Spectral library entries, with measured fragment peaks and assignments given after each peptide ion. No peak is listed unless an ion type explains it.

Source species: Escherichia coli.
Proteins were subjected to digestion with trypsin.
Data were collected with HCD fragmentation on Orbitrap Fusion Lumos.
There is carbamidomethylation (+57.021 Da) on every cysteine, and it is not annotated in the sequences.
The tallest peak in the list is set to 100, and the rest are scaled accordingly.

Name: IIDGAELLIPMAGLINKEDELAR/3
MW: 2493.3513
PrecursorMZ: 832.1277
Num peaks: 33
175.120 7 y1+
199.181 65 a2+
227.176 35 b2+
244.094 6 internal DGA
342.204 11 b3+
356.219 5 internal ELL
357.178 16 internal IDGA
371.194 5 internal GAEL
373.137 6 internal DGAE
470.263 5 b5+
571.310 5 a6+
581.295 8 b6-H2O+
599.306 34 b6+
712.391 26 b7+
730.384 4 y13++
778.913 86 y14++
794.435 4 y22+++
825.476 14 b8+
835.454 51 y15++
891.997 65 y16++
938.562 6 b9+
948.539 37 y17++
974.493 9 y8+
1004.557 4 y18-NH3++
1013.060 36 y18++
1077.090 16 y20++
1087.579 8 y9+
1126.099 4 y21-NH3++
1134.604 100 y21++
1191.147 6 y22++
1257.686 8 y11+
1328.725 6 y12+
1556.818 66 y14+
Match confidence: 99%

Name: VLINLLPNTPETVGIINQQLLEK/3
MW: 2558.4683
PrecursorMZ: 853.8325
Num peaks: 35
213.160 14 b2+
228.135 12 internal IN
242.150 9 internal QL
276.156 17 y2+
325.188 10 internal LPN
341.219 15 internal LIN
356.194 12 internal INQ
389.240 22 y3+
440.288 21 b4+
502.325 16 y4+
536.346 11 b5-NH3+
539.247 9 internal PNTPE
553.372 39 b5+
630.384 14 y5+
638.462 10 a6+
640.296 10 internal PNTPET
649.430 17 b6-NH3+
666.457 69 b6+
758.444 16 y6+
791.449 15 y14++
848.161 11 parent-NH3+++
872.486 67 y7+
938.515 10 y17-H2O++
939.013 15 y17-NH3++
947.520 88 y17++
978.601 10 b9+
985.570 76 y8+
1004.062 29 y18++
1098.654 18 y9+
1155.676 100 y10+
1254.745 9 y11+
1287.735 9 b12-H2O+
1461.835 20 b14+
1574.918 10 b15+
1581.892 11 y14+
Match confidence: 99%

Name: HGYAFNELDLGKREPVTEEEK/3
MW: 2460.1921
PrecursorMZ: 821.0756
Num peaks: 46
167.093 6 a2+
195.088 59 b2+
258.146 12 y2-H2O+
276.156 18 y2+
340.142 16 b3-H2O+
358.153 24 b3+
387.189 10 y3-H2O+
405.200 11 y3+
429.190 14 b4+
534.243 5 y4+
576.259 10 b5+
635.291 11 y5+
651.340 4 y11++
690.305 5 b6+
698.879 7 y12-H2O++
707.884 80 y12++
815.072 48 parent-H2O+++
815.405 100 parent-NH3+++
819.345 7 b7+
831.412 11 y7+
886.460 6 y15++
913.965 7 b16++
914.468 11 b16++ isotope
943.481 15 y16++
964.491 4 b17++
1017.017 32 y17++
1029.012 17 b18++
1047.457 45 b9+
1052.535 45 y18++
1085.029 7 b19-NH3++
1093.533 28 b19++
1116.555 5 y9+
1125.063 4 y19-H2O++
1125.557 7 y19-NH3++
1134.067 57 y19++
1134.568 88 y19++ isotope
1149.548 6 b20-NH3++
1153.570 6 y20-H2O++
1154.071 10 y20-NH3++
1158.055 13 b20++
1158.558 23 b20++ isotope
1162.578 92 y20++
1301.674 5 y11+
1414.758 9 y12+
1529.782 4 y13+
1530.789 5 y13+ isotope
Match confidence: 99%